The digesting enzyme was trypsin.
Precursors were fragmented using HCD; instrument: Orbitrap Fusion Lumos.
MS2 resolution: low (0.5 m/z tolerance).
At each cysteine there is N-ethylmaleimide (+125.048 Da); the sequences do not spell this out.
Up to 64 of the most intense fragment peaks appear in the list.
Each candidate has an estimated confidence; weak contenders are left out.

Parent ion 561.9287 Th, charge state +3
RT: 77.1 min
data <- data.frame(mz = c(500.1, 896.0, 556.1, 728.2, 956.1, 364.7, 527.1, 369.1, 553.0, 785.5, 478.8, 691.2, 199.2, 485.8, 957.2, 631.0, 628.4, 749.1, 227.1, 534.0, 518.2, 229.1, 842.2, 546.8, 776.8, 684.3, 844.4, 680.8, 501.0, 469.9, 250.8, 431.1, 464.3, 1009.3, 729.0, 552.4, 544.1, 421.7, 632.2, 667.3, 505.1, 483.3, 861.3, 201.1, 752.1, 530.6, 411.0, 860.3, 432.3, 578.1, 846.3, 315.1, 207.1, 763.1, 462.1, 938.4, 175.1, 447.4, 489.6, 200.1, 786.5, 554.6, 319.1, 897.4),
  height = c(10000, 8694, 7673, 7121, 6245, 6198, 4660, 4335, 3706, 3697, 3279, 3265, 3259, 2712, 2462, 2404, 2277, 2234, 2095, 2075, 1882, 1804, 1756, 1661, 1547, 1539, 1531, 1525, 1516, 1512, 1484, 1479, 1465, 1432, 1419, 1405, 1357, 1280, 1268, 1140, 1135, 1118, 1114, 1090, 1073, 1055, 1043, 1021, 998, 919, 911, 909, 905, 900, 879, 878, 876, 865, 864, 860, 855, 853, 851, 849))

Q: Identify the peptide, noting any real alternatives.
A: IDSLHEFNPMMGHR
Probability correct: 99%

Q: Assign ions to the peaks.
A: 364.7: y6++, 369.1: y3, 411.0: b4-H2O, 421.7: y7++ or b7++, 478.8: b8++, 500.1: y4, 501.0: y4 isotope, 518.2: b9-H2O++ or y13-H2O+++, 527.1: b9++, 556.1: prec-H2O+++, 628.4: y10++, 631.0: y5, 728.2: y6, 785.5: y13++, 842.2: y7 or b7

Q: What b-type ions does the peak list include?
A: b8 and b9.

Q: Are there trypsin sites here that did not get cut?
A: Zero missed sites.

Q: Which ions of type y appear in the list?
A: y3, y4, y5, y6, y10 and y13.